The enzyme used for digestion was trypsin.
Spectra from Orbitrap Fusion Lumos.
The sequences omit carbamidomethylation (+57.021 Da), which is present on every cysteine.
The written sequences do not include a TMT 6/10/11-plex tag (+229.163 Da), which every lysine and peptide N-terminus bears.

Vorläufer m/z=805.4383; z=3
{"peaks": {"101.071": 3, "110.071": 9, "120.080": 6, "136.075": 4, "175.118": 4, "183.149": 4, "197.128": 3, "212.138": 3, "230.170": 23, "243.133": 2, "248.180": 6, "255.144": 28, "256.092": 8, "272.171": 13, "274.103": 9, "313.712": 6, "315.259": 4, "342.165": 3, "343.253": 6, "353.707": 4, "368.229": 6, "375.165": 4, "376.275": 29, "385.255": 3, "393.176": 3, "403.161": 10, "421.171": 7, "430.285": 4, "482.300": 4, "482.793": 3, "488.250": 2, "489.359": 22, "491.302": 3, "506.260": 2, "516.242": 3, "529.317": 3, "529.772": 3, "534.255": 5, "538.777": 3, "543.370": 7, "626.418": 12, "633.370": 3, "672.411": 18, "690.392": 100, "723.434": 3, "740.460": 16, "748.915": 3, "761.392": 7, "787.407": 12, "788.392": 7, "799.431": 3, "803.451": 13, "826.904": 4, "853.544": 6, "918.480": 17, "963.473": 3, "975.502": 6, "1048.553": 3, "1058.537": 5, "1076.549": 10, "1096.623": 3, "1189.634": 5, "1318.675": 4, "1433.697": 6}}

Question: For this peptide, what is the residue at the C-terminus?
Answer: K (lysine).

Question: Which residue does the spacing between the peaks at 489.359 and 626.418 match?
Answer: The peaks are 137.059 apart, matching histidine (H) with residue mass 137.059.

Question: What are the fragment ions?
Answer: 101.071 (Q immonium) | 110.071 (H immonium) | 230.170 (intact tag) | 243.133 (internal IE) | 256.092 (internal N(deam)GT-H2O) | 274.103 (internal N(deam)GT) | 313.712 (y3++) | 315.259 (a1) | 343.253 (b1) | 376.275 (y1) | 430.285 (b2) | 482.793 (y6-NH3++) | 489.359 (y2) | 491.302 (y6++) | 543.370 (b3) | 626.418 (y3) | 672.411 (b4) | 723.434 (y4-NH3) | 740.460 (y4) | 748.915 (y11++) | 799.431 (parent-H2O+++) | 803.451 (b5) | 853.544 (y5) | 918.480 (b6) | 963.473 (b15++) | 975.502 (b7) | 1048.553 (a8) | 1058.537 (b8-H2O) | 1076.549 (b8) | 1096.623 (y7) | 1189.634 (b9) | 1318.675 (b10) | 1433.697 (b11)

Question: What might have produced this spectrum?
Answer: ISIEMN(deam)GTLEDQLNHLK
Estimated confidence: firm, 99%

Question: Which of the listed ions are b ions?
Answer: b1, b2, b3, b4, b5, b6, b7, b8, b9, b10, b11 and b15.

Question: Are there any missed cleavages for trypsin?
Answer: None present.